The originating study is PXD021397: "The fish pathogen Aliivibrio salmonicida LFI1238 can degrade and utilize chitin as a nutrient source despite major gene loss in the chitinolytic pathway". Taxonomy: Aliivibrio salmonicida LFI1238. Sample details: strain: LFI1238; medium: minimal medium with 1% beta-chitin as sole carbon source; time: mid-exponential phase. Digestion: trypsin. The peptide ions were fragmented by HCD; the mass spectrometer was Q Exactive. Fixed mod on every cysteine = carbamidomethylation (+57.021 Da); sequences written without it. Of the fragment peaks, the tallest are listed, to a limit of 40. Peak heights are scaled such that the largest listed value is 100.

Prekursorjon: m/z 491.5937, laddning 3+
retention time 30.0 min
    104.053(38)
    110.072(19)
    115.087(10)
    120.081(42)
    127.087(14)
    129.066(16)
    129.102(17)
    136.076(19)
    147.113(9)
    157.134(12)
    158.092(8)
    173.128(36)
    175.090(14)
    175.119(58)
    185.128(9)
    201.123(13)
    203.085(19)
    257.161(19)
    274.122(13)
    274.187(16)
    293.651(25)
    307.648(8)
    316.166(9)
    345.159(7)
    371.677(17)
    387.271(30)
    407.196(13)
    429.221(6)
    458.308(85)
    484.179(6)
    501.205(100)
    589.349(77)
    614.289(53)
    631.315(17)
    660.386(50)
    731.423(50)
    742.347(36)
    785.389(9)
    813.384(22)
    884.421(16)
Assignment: NRDDLQAAMAIVR - almost certain, 99%
Modifications: none; Chemical formula: C60H105N21O20S; Precursor mass error: +1.8 ppm; Cleavages seen: 9 of 12; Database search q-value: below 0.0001; Protein match: Nucleotide-binding protein VSAL_I1728 (VSAL_I1728, B6EN03); Position in protein: 133-145; Precursor neutral mass: 1471.759 Da; Residues the ladder does not order: N1-D4
Peak labels:
M immonium	104.053
internal AI-CO	157.134
y1-NH3	158.092
internal AM-CO	175.090
y1	175.119
internal AI	185.128
internal AM	203.085
y2-NH3	257.161
internal AAM	274.122
y2	274.187
b5++	307.648
internal MAI	316.166
internal AAMA	345.159
b6++	371.677
y3	387.271
b7++	407.196
y4	458.308
b4-NH3	484.179
b4	501.205
y5	589.349
b5	614.289
y6	660.386
y7	731.423
b6	742.347
a7	785.389
b7	813.384
b8	884.421